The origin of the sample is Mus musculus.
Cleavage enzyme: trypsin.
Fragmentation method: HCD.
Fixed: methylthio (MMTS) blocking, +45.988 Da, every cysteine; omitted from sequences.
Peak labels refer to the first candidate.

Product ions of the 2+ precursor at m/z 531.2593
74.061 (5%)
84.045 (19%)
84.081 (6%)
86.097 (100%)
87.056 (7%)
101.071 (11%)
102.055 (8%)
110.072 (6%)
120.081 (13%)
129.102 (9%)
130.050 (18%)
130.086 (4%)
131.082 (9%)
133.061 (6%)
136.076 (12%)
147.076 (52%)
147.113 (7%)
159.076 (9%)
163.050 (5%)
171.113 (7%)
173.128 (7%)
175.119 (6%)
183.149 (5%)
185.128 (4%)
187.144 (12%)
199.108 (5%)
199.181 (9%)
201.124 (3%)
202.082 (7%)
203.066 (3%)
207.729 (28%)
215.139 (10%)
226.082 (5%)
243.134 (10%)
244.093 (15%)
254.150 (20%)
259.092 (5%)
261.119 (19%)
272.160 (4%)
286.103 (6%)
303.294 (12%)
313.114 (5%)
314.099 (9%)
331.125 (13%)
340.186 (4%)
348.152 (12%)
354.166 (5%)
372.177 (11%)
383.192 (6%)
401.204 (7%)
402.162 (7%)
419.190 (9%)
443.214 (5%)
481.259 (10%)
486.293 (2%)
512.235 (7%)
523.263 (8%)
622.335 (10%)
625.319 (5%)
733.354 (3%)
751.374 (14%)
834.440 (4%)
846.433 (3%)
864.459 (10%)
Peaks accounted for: y1 = 147.08 | y2 = 261.12 | y3 = 348.15 | y4 = 419.19 | b2 = 159.08 | b3 = 272.16 | b4 = 401.20 | y1-17 = 130.05 | y2-17 = 244.09 | y3-17 = 331.13 | y4-17 = 402.16 | b3-18 = 254.15 | b4-18 = 383.19 | b5-18 = 512.24 | b6-18 = 625.32 | a2 = 131.08 | int LA = 185.13 | int TI-28 = 187.14 | int SN = 202.08 | int TI = 215.14 | int IE = 243.13 | int EE = 259.09 | int IEE-18 = 354.17 | int IEE = 372.18 | int EELA = 443.21 | immonium T = 74.06 | immonium E-18 = 84.05 | immonium L/I = 86.10 | immonium N = 87.06 | immonium Q = 101.07 | immonium E = 102.06
Best candidate: GTIEELASNQ
Certainty: 0.99
Calculated mass: 1060.5037 Da
Intensity explained: 64%
Bond coverage: 7 of 9
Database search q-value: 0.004
Protein match: DNA topoisomerase 2-alpha (Top2a, Q01320)
Residues: 896-905
Precursor neutral mass: 1060.504 Da
Peptide ends: one end was not made by the enzyme
Order not fixed by the main ion series: G1-T2, E5-L6